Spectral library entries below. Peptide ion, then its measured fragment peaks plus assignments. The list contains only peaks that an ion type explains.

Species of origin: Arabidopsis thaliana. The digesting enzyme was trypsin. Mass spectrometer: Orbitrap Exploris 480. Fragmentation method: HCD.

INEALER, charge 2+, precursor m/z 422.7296
[
175.119: I = 44 y1;
211.108: I = 10 b2-NH3;
228.135: I = 14 b2;
304.163: I = 12 y2;
340.152: I = 8 b3-NH3;
417.247: I = 25 y3;
488.284: I = 33 y4;
617.327: I = 61 y5;
714.342: I = 28 y6-NH3;
731.370: I = 100 y6
]
Reliability: 99%

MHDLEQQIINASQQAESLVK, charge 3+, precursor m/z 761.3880
[
129.103: I = 6 y1-H2O;
130.087: I = 10 y1-NH3;
147.113: I = 17 y1;
158.093: I = 6 internal-NA-CO;
186.088: I = 9 internal-NA;
228.135: I = 12 internal-IN;
246.182: I = 12 y2;
257.125: I = 7 internal-QQ;
269.108: I = 20 b2;
377.664: I = 22 b6^2;
384.134: I = 13 b3;
433.181: I = 10 b7-NH3^2;
441.693: I = 32 b7^2;
446.298: I = 17 y4;
497.218: I = 14 b4;
498.235: I = 11 b8^2;
575.342: I = 14 y5;
626.262: I = 36 b5;
646.379: I = 24 y6;
647.318: I = 8 b11^2;
754.320: I = 32 b6;
757.411: I = 7 y7-NH3;
774.438: I = 23 y7;
882.380: I = 100 b7;
885.475: I = 10 y8-NH3;
902.497: I = 17 y8;
967.471: I = 6 a8;
978.437: I = 6 b8-NH3;
989.528: I = 45 y9;
995.464: I = 54 b8;
1060.565: I = 23 y10;
1108.552: I = 13 b9;
1157.584: I = 12 y11-NH3;
1174.609: I = 57 y11;
1270.664: I = 7 y12-NH3;
1287.693: I = 23 y12
]
Reliability: 99%

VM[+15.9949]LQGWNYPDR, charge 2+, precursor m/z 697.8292
[
175.119: I = 27 y1;
183.113: I = 13 b2-CH4SO;
233.133: I = 10 internal-M[+15.9949]L-CO;
242.150: I = 7 internal-LQ;
247.112: I = 63 b2;
261.127: I = 5 internal-M[+15.9949]L;
360.196: I = 16 b3;
370.173: I = 9 y3-NH3;
387.200: I = 36 y3;
389.187: I = 6 internal-M[+15.9949]LQ;
550.263: I = 15 y4;
664.306: I = 23 y5;
665.833: I = 9 p-CH4SO^2;
850.385: I = 19 y6;
907.408: I = 93 y7;
1018.441: I = 17 y8-NH3;
1035.467: I = 59 y8;
1148.551: I = 100 y9
]
Reliability: 99%

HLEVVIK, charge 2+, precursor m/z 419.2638
[
129.103: I = 66 y1-H2O;
130.087: I = 68 y1-NH3;
147.113: I = 94 y1;
223.156: I = 39 a2;
229.119: I = 4 internal-EV;
242.187: I = 5 y2-H2O;
243.134: I = 8 internal-LE;
251.151: I = 59 b2;
260.198: I = 37 y2;
328.188: I = 11 internal-EVV;
342.203: I = 16 internal-LEV;
359.266: I = 8 y3;
362.183: I = 17 b3-H2O;
380.194: I = 29 b3;
441.272: I = 10 internal-LEVV;
451.268: I = 11 a4;
458.334: I = 6 y4;
479.263: I = 87 b4;
550.336: I = 24 a5;
560.319: I = 4 b5-H2O;
578.331: I = 100 b5;
587.378: I = 18 y5;
663.421: I = 4 a6;
691.417: I = 11 b6;
700.462: I = 27 y6
]
Reliability: 99%